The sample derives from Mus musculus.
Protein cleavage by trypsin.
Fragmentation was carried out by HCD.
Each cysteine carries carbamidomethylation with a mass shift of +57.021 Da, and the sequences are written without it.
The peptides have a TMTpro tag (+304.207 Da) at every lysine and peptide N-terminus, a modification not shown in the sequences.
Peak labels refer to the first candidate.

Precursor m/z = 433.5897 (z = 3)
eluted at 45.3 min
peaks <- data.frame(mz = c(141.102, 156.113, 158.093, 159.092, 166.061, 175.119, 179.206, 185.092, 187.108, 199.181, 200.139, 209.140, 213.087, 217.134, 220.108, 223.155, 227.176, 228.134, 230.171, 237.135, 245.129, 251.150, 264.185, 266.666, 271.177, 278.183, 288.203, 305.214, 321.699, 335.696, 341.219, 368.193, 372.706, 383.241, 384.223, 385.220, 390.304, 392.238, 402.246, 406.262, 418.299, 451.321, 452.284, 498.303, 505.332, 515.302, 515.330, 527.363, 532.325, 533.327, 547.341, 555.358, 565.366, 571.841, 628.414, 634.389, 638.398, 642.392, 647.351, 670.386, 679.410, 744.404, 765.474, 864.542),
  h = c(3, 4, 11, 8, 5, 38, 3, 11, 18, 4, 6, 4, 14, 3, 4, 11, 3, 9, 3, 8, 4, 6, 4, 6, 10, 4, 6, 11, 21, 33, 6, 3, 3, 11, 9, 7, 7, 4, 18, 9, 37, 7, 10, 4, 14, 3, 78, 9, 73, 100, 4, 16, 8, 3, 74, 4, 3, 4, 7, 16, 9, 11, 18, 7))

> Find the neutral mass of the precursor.
Evaluating 3 × (m/z − 1.00728) gives 1297.747 Da.

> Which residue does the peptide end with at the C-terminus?
Residue: arginine (R).

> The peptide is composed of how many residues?
Residues: 8.

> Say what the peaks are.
{"y1 +R": 175.119, "y2 +L": 288.203, "y4 +PF": 532.325, "y4(2+)": 266.666, "y5 +D": 647.351, "y6 +P": 744.404, "y6(2+)": 372.706, "b1 +L": 418.299, "b2 +H": 555.358, "b2(2+)": 278.183, "b4(2+) +PD": 384.223, "y1-NH3": 158.093, "y2-NH3": 271.177, "y4-NH3": 515.302, "a1": 390.304, "a2": 527.363, "intact tag": 305.214}

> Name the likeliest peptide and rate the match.
LHPDPFLR
Confidence: 0.99